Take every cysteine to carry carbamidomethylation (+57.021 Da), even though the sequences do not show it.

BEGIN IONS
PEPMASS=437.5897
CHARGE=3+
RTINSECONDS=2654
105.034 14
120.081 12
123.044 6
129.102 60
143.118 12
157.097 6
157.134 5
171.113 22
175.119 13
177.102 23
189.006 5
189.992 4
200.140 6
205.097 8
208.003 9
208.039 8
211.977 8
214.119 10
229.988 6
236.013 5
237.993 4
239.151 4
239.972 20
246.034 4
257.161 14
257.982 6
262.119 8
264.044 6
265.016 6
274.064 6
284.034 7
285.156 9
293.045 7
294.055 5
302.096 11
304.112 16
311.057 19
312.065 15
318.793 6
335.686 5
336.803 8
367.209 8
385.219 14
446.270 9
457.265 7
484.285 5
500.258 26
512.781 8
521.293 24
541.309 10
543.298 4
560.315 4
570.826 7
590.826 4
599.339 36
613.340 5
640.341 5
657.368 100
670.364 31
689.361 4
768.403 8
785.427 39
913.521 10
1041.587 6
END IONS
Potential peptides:
* IGVGAKQPNSAIR - firm
Calculated mass: 1309.7466 Da; Precursor mass error: +0.5 ppm; Explained intensity: 45%; Cleavages seen: 9 of 12; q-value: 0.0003; Taxon: Trypanosoma cruzi
Marked peaks: y6 at 657.37, y7 at 785.43, y12++ at 599.34, y10++ at 521.29, b2 at 171.11, internal GAKQ at 385.22, internal GAK at 257.16, y1 at 175.12, a2 at 143.12, y8 at 913.52, internal GVG at 214.12, y4 at 446.27, internal GVGA at 285.16, y7-NH3 at 768.40, y10-NH3++ at 512.78, y8++ at 457.27, y11++ at 570.83, y10 at 1041.59, y6-NH3 at 640.34, y12-NH3++ at 590.83, y5 at 560.32
Further peaks fit a co-eluting peptide: GFGISTHR (2+), giving b2 at 205.10, b3 at 262.12, y4 at 500.26, y5 at 613.34, y6 at 670.36

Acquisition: Organisms in this study: Leishmania tarentolae and Trypanosoma cruzi strain CL Brener. Peptides were produced with trypsin as the protease. Acquired on Q Exactive.